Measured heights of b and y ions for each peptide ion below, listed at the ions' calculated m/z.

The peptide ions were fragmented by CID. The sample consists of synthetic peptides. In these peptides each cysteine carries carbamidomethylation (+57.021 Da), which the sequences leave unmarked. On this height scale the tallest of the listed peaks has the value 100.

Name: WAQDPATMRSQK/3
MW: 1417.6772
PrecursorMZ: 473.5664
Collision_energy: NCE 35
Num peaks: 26
138.089 1 y(2)++
147.113 1 y(1)
258.124 15 b(2)
275.171 1 y(2)
325.176 1 y(5)++
375.700 5 y(6)++
386.182 4 b(3)
411.219 2 y(7)++
459.745 100 y(8)++
501.209 11 b(4)
517.258 28 y(9)++
518.305 6 y(4)
572.764 25 b(10)++
581.288 93 y(10)++
598.262 1 b(5)
616.806 54 y(11)++
636.793 4 b(11)++
649.345 1 y(5)
669.299 1 b(6)
750.393 1 y(6)
770.347 1 b(7)
821.430 1 y(7)
901.387 1 b(8)
918.483 1 y(8)
1033.510 1 y(9)
1144.520 1 b(10)

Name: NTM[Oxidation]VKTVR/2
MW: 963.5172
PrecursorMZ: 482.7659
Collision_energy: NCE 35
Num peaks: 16
175.119 12 y(1)
216.098 14 b(2)
274.187 8 y(2)
346.176 4 b(6)++
363.133 24 b(3)
375.221 100 y(6)++
375.235 100 y(3)
425.744 68 y(7)++
462.202 13 b(4)
503.330 38 y(4)
590.297 3 b(5)
602.398 38 y(5)
691.344 3 b(6)
749.434 28 y(6)
790.413 9 b(7)
850.482 1 y(7)

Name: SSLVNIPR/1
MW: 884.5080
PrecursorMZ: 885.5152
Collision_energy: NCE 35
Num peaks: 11
272.172 51 y(2)
288.155 20 b(3)
385.256 89 y(3)
387.224 31 b(4)
499.299 33 y(4)
501.267 44 b(5)
598.367 68 y(5)
614.351 100 b(6)
711.404 62 b(7)
711.451 62 y(6)
798.483 36 y(7)

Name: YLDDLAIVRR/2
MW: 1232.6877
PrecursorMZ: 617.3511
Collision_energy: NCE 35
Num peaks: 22
175.119 2 y(1)
277.155 3 b(2)
307.708 3 y(5)++
331.220 2 y(2)
364.250 100 y(6)++
392.182 3 b(3)
421.764 59 y(7)++
430.288 4 y(3)
479.277 11 y(8)++
507.209 6 b(4)
530.295 1 b(9)++
535.819 4 y(9)++
543.373 5 y(4)
620.293 1 b(5)
691.330 2 b(6)
727.494 7 y(6)
804.414 1 b(7)
842.521 1 y(7)
903.482 1 b(8)
957.548 2 y(8)
1059.583 16 b(9)
1070.632 1 y(9)

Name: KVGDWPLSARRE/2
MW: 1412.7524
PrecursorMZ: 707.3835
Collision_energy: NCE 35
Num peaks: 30
228.171 1 b(2)
285.192 1 b(3)
304.162 1 y(2)
342.179 1 b(6)++
366.212 1 y(6)++
400.219 15 b(4)
414.738 2 y(7)++
442.237 1 b(8)++
460.263 1 y(3)
477.756 1 b(9)++
507.778 100 y(8)++
531.300 1 y(4)
565.291 2 y(9)++
586.298 3 b(5)
593.802 3 y(10)++
618.332 1 y(5)
633.857 14 b(11)++
643.336 34 y(11)++
683.351 1 b(6)
731.416 1 y(6)
796.435 1 b(7)
828.469 3 y(7)
883.467 1 b(8)
954.504 1 b(9)
1014.548 23 y(8)
1110.605 2 b(10)
1129.575 1 y(9)
1186.596 1 y(10)
1266.707 1 b(11)
1285.665 1 y(11)

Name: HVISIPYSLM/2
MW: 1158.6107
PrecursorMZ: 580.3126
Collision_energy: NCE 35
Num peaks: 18
237.135 1 b(2)
263.142 12 y(2)
275.671 2 b(5)++
350.174 8 y(3)
350.219 8 b(3)
437.251 4 b(4)
449.245 10 b(8)++
505.787 50 b(9)++
513.238 2 y(4)
550.335 79 b(5)
610.291 100 y(5)
647.388 2 b(6)
723.375 1 y(6)
810.407 13 y(7)
810.451 13 b(7)
897.483 29 b(8)
923.491 1 y(8)
1010.567 22 b(9)

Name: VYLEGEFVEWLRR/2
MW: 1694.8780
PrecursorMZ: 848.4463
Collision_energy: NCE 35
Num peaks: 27
263.139 6 b(2)
331.220 3 y(2)
376.223 6 b(3)
444.304 2 y(3)
503.285 18 y(7)++
505.266 4 b(4)
562.287 6 b(5)
567.806 2 y(8)++
596.317 100 y(9)++
630.383 42 y(4)
660.838 6 y(10)++
691.330 9 b(6)
717.380 24 y(11)++
759.426 6 y(5)
761.390 3 b(12)++
798.912 15 y(12)++
838.398 6 b(7)
858.494 4 y(6)
937.467 5 b(8)
1005.563 10 y(7)
1066.509 6 b(9)
1134.605 1 y(8)
1191.627 4 y(9)
1320.670 3 y(10)
1365.672 3 b(11)
1433.754 2 y(11)
1521.774 20 b(12)